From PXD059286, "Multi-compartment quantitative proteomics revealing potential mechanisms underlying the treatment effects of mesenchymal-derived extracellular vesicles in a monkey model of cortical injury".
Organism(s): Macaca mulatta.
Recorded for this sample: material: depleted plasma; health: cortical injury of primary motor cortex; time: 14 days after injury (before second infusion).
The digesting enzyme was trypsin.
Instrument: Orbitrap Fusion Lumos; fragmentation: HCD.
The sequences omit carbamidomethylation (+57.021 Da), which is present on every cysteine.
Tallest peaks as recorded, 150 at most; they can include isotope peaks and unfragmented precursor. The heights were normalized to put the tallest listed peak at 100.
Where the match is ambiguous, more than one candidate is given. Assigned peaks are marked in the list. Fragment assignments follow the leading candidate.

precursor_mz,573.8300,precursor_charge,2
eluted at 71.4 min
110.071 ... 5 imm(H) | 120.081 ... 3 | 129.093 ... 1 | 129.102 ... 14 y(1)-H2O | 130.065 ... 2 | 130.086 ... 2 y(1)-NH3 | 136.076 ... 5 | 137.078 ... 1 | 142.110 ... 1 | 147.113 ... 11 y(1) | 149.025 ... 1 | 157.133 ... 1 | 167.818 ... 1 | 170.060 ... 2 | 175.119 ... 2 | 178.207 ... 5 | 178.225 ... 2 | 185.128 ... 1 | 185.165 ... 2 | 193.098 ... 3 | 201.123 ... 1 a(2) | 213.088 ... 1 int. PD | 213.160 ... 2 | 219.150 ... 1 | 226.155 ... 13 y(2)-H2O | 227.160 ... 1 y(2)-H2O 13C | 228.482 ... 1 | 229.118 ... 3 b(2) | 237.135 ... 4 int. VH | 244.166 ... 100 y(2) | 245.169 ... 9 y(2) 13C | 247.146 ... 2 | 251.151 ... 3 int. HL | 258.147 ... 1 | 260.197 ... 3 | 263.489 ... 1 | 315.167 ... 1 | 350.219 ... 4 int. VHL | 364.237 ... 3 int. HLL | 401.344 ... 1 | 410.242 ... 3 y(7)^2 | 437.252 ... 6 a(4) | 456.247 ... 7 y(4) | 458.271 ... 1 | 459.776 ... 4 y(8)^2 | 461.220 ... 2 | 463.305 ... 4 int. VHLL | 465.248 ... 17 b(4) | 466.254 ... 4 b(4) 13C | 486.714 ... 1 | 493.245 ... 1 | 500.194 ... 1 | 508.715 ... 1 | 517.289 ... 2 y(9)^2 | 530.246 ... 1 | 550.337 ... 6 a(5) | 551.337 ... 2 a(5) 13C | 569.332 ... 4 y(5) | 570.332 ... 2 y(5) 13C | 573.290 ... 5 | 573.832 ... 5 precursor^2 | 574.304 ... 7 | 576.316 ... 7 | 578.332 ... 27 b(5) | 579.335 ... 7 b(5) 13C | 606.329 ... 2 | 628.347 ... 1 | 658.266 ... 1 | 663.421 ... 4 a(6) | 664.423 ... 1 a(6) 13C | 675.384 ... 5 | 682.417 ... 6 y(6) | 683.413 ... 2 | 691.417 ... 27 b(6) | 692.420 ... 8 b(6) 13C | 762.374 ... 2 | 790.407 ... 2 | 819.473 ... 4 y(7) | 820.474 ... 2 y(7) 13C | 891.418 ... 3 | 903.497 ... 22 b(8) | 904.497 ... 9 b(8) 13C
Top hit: IDVHLLPDPK
Conf.: 99%
Error: +0.9 ppm; Share of listed intensity explained: 79%; Measured neutral mass: 1145.645 Da; Stretches of unproven order: P7-D8